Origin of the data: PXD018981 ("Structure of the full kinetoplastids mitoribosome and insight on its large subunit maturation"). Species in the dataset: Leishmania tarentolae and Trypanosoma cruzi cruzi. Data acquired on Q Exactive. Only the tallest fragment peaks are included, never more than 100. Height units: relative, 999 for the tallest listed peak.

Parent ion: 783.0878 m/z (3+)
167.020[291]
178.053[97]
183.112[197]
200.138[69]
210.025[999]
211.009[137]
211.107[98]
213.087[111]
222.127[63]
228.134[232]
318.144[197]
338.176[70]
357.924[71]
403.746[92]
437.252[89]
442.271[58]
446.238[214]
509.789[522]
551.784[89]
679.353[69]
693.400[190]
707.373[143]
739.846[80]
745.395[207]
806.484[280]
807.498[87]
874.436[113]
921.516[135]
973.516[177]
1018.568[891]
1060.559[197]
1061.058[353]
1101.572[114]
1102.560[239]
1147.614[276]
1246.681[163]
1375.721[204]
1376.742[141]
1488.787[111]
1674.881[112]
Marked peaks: y_2 = 338.176, y_3 = 437.252, y_5 = 693.400, y_6 = 806.484, y_6^2 = 403.746, y_7 = 921.516, y_8 = 1018.568, y_8^2 = 509.789, y_9 = 1147.614, y_10 = 1246.681, y_11 = 1375.721, y_12 = 1488.787, y_13 = 1674.881, b_8 = 1101.572, y_11-H2O^2 = 679.353, internal PD = 213.087, internal PK[Acetyl]YKW = 745.395, y_6 iso1 = 807.498, y_11 iso1 = 1376.742
Sequence: NPK[Acetyl]YKWLEVEPDIQKVYR
Assignment confidence: 0.70
Alternatives: [Acetyl]-NPKYKWLEVEPDIQKVYR (0.20); NPKYK[Acetyl]WLEVEPDIQKVYR (0.10)